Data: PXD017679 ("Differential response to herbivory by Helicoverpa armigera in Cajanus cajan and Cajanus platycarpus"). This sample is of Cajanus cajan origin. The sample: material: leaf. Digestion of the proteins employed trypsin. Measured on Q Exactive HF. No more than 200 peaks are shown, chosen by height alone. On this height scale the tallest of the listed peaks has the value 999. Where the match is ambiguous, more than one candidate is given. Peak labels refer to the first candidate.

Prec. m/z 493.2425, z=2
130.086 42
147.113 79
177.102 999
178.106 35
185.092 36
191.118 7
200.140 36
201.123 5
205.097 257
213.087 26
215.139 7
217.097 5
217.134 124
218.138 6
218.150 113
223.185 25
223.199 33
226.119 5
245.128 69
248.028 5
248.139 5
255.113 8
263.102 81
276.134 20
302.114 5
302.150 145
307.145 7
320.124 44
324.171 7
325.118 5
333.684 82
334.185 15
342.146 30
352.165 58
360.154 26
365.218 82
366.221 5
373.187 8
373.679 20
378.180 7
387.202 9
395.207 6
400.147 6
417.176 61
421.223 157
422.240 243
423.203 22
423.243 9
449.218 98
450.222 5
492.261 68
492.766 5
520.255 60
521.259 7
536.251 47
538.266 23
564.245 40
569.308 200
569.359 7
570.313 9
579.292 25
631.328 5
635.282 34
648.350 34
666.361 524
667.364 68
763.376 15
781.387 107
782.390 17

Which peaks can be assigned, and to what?
130.086	y1-NH3
147.113	y1
177.102	a2
178.106	a2 isotope
185.092	internal DP-CO
200.140	y2-H2O
201.123	y2-NH3
205.097	b2
213.087	internal DP
217.134	internal PF-CO
218.138	internal PF-CO isotope
218.150	y2
245.128	internal PF
263.102	internal FD
276.134	internal GFA
302.114	b3-H2O
302.150	internal PFG
320.124	b3
333.684	y6 2+
334.185	y6 2+ isotope
352.165	internal FGF
360.154	internal FDP
365.218	y3
366.221	y3 isotope
417.176	b4
422.240	y4
423.203	internal FGFA
423.243	y4 isotope
449.218	internal PFGF
450.222	internal PFGF isotope
520.255	internal PFGFA
521.259	internal PFGFA isotope
536.251	a5
564.245	b5
569.308	y5
570.313	y5 isotope
666.361	y6
667.364	y6 isotope
763.376	y7-H2O
781.387	y7
782.390	y7 isotope

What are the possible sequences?
- GFDPFGFAK	very strong

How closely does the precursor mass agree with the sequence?
The theoretical value, m/z 493.2425, yields a relative error of -0.1 ppm.

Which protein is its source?
Chlorophyll a-b binding protein, chloroplastic (KK1_020066, A0A151U9D6), residues 71 to 79.

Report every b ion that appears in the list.
b2, b3, b4 and b5.